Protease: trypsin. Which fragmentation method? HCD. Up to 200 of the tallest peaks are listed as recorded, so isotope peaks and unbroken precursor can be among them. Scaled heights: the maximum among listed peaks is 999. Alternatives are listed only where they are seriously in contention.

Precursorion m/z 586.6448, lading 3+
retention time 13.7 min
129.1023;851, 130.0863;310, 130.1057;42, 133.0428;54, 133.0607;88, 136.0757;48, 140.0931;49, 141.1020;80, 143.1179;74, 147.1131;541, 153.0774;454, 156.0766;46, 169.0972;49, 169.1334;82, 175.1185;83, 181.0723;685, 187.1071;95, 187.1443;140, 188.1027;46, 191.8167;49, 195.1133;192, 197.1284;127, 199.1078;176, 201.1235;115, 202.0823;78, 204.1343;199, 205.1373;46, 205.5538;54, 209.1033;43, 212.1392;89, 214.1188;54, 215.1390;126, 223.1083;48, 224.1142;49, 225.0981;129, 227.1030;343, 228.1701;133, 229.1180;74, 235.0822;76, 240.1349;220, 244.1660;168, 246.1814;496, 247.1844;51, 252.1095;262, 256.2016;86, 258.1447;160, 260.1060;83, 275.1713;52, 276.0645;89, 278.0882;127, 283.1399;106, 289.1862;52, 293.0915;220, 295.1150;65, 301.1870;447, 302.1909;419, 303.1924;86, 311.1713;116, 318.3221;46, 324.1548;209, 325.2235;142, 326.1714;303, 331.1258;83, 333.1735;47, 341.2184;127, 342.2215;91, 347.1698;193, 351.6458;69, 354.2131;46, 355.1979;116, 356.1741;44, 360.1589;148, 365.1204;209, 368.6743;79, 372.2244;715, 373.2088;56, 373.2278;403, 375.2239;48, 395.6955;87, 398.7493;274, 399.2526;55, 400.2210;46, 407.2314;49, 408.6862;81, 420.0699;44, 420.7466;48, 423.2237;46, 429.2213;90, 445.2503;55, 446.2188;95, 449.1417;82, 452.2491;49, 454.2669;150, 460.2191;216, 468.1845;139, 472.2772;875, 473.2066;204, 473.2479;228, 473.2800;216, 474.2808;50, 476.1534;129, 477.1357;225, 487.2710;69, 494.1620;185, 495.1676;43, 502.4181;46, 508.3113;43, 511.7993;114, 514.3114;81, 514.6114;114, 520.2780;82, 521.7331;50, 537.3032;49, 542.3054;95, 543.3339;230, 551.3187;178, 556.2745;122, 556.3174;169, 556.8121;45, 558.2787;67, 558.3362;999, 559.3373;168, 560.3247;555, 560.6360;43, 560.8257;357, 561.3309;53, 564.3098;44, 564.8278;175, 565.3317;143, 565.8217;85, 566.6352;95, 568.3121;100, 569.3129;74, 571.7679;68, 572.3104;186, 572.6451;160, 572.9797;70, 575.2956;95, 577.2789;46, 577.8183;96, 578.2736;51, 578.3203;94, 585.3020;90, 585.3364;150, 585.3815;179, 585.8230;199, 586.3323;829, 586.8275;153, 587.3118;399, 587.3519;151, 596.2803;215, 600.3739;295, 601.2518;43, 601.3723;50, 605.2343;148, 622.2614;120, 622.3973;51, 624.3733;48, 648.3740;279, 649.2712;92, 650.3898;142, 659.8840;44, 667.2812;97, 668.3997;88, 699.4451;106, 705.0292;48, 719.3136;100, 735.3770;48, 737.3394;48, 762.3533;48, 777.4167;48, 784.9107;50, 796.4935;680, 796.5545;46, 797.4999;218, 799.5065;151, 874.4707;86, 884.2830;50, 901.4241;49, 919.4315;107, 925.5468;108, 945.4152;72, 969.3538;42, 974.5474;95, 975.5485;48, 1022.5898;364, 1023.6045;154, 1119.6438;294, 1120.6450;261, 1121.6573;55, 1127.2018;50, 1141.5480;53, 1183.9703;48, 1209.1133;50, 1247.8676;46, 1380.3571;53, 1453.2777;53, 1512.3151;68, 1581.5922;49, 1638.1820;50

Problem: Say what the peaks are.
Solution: 147.1131 (y1), 246.1814 (y2), 375.2239 (y3), 472.2772 (y4), 600.3739 (y5), 699.4451 (y6), 796.4935 (y7), 398.7493 (y7++), 1022.5898 (y9), 511.7993 (y9++), 1119.6438 (y10), 560.3247 (y10++), 624.3733 (y11++), 181.0723 (b1), 295.1150 (b2), 368.6743 (b6++), 129.1023 (y1-H2O), 130.0863 (y1-NH3), 228.1701 (y2-H2O), 454.2669 (y4-H2O), 341.2184 (y6-H2O++), 551.3187 (y10-H2O++), 278.0882 (b2-NH3), 365.1204 (b3-NH3), 494.1620 (b4-NH3), 622.2614 (b5-NH3), 719.3136 (b6-NH3), 360.1589 (b6-NH3++), 408.6862 (b7-NH3++), 945.4152 (b8-NH3), 473.2066 (b8-NH3++), 521.7331 (b9-NH3++), 153.0774 (a1), 324.1548 (int(PPE)), 325.2235 (int(PVK)), 326.1714 (int(EPV)), 331.1258 (int(NSE)), 355.1979 (int(EKP)), 423.2237 (int(PEPV)), 452.2491 (int(EKPP)), 520.2780 (int(PPEPV)), 648.3740 (int(PPEPVK)), 650.3898 (int(PVKPEV)), 130.1057 (y1-H2O M+1), 247.1844 (y2 M+1), 399.2526 (y7++ M+1), 473.2800 (y4 M+1), 474.2808 (y4 M+2), 495.1676 (b4-NH3 M+1), 560.8257 (y10++ M+1), 561.3309 (y10++ M+2), 601.3723 (y5 M+1), 797.4999 (y7 M+1), 1120.6450 (y10 M+1), 1121.6573 (y10 M+2)

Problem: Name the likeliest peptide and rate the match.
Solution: [+43.0058]-HNSEKPPEPVKPEVK (0.99)

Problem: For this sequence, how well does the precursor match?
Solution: That is an error of +1.0 ppm, since the calculated m/z is 586.6442.

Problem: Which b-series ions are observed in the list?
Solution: b1, b2 and b6.